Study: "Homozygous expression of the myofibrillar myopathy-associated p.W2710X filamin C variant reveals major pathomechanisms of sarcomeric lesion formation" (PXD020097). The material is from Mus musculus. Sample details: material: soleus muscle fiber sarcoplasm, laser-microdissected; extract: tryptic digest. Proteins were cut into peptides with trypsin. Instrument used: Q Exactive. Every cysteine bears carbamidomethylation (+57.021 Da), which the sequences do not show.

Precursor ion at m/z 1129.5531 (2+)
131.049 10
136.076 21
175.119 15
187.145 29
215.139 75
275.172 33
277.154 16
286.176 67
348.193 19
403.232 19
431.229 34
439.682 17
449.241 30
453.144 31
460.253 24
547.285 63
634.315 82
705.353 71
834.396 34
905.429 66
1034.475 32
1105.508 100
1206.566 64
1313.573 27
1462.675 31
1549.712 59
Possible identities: no reliable match
Observed mass: 2257.092 Da